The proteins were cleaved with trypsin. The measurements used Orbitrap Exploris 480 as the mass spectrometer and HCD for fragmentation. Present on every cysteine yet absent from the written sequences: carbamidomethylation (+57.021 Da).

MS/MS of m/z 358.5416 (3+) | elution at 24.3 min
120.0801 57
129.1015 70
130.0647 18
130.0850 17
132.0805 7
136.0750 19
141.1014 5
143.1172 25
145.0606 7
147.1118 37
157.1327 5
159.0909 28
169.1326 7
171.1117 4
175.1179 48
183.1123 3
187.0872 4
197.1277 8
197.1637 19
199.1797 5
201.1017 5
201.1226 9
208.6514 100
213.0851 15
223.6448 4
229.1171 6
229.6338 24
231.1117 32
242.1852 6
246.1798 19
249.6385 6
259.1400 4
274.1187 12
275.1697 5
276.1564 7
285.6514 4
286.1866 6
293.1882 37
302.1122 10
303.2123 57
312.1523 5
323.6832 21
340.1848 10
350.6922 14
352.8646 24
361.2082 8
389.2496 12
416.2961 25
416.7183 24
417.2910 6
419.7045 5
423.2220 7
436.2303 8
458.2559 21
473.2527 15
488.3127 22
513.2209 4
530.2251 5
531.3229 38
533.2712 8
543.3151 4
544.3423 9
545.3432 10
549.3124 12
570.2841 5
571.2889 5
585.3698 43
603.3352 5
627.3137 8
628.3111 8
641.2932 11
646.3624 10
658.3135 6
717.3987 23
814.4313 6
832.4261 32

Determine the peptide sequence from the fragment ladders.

The 3+ precursor at m/z 358.5416 corresponds to a neutral mass of 1072.603 Da.

y ladder, read from the C-terminal end, beginning with water plus a proton (19.018):
y1 175.1179: +156.1001 = R
y2 303.2123: +128.0944 = K
y3 416.2961: +113.0838 = L/I
y4 531.3229: +115.0268 = D
y5 717.3987: +186.0758 = W
y6 832.4261: +115.0274 = D
Between the last y ion and the whole peptide (MH+): 241.18 = perhaps K + L/I (order unknown)

b ladder, read from the N-terminal end, beginning with a proton (1.007):
b2 242.1852: +241.1779 = perhaps K + L/I (order unknown)
b? 658.3135: +416.1283 = an unresolved gap
Whole peptide (MH+, less water) minus the last b ion: 397.29 = an unresolved gap

What the steps support is {241.1779}DWDLKR; they leave the rest open. Any L could be I.

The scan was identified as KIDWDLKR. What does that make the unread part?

KI weighs 241.179, for the gap of 241.1779.
Total: 1072.603 Da calculated, 1072.603 Da from the precursor.

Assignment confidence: 0.99
Annotated peaks:
175.1179,y1 +R
303.2123,y2 +K
416.2961,y3 +L
208.6514,y3++
531.3229,y4 +D
717.3987,y5 +W
832.4261,y6 +D
416.7183,y6++
473.2527,y7++ +I
242.1852,b2 +KI
658.3135,b5 +DWD
286.1866,y2-NH3
350.6922,y5-NH3++
340.1848,b3-NH3
641.2932,b5-NH3
352.8646,prec-NH3+++
530.2251,internal IDWD
159.0909,Imm-W